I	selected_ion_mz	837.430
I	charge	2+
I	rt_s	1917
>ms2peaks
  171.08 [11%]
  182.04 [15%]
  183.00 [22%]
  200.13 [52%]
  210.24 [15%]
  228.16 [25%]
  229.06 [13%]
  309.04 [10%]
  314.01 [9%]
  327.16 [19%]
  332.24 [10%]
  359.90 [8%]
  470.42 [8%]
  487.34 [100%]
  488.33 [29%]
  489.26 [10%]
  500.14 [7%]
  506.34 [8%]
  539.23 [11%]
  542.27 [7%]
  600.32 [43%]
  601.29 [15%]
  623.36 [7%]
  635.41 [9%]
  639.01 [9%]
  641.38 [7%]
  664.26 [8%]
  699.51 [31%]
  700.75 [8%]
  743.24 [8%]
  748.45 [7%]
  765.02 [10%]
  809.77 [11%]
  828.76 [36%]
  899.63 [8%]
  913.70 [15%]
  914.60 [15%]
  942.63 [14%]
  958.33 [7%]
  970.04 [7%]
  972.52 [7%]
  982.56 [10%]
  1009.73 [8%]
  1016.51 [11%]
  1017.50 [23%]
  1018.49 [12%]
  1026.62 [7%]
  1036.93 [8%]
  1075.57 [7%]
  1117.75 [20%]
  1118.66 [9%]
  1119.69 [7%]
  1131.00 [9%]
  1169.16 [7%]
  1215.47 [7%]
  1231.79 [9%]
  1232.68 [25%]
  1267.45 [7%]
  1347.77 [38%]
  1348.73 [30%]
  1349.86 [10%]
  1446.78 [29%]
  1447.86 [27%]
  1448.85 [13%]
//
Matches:
1. QVVDDTCTLVIPQSR 99%
Modifications: none; Matched intensity: 60%; Bonds covered: 9 of 14; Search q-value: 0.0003; Protein: Titin (Ttn, A2ASS6); Protein positions: 17962-17976; Taxon: Mus musculus; Precursor neutral mass: 1672.845 Da; Order taken from the database: Q1-V2, T8-L9, P12-R15
Identified fragments: y4 487.34 | y5 +I 600.32 | y6 +V 699.51 | y8 +TL 913.70 | y9 +C 1016.51 | y10 +T 1117.75 | y11 +D 1232.68 | y12 +D 1347.77 | y13 +V 1446.78 | b2 +QV 228.16 | b3 +V 327.16 | b2-H2O 210.24 | b5-H2O 539.23 | b6-NH3 641.38 | b7-H2O 743.24 | b9-NH3 958.33 | a2 200.13 | prec-H2O++ 828.76 | y4 13C 488.33 | y5 13C 601.29 | y10 13C 1118.66 | y12 13C 1348.73 | y13 13C 1447.86

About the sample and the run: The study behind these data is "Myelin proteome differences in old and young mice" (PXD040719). The sample was taken from Mus musculus. Conditions of this sample: strain: C57BL/6J; material: sciatic nerve myelin fraction (pooled nerves); extract: myelin isolated by sucrose gradient ultracentrifugation. The proteins had been digested by trypsin. Note that the data were acquired on Orbitrap Fusion Lumos with HCD fragmentation. MS2 resolution: low (0.5 m/z tolerance).